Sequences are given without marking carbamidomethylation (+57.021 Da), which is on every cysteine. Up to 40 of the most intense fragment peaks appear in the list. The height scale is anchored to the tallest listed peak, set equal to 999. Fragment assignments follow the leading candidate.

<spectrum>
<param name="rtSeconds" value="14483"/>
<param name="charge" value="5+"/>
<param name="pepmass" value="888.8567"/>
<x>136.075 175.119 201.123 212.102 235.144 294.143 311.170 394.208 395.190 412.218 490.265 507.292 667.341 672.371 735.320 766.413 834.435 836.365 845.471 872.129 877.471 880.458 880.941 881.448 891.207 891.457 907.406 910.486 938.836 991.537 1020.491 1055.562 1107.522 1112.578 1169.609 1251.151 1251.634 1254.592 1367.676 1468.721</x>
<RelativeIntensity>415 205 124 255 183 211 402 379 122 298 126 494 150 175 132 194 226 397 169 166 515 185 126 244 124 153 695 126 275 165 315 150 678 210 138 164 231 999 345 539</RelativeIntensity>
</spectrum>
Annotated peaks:
  136.075 Imm-Y
  175.119 y1
  235.144 a2
  311.170 internal-VNP
  667.341 b6
  766.413 b7
  834.435 y22+++
  845.471 y16-CH4SO++
  872.129 y23+++
  877.471 y16++
  880.458 b8
  938.836 y25+++
  1055.562 y9
  1169.609 y21++
  1251.151 y22++
Top candidate: VYGSFLVNPESGYNVSLLYDLENLPASKDSIVHQAGM[Oxidation]LKR
Estimated confidence: 90%
Modified residues: oxidation on M37
Chemical formula: C199H311N51O62S
Matched intensity: 32%
Bonds covered: 10 of 39
Protein's organism: Homo sapiens

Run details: The biological source of the sample is Homo sapiens. Recorded for this sample: material: cell line; strain: OVCA433. Enzyme used for proteolysis: trypsin. Fragmented by HCD.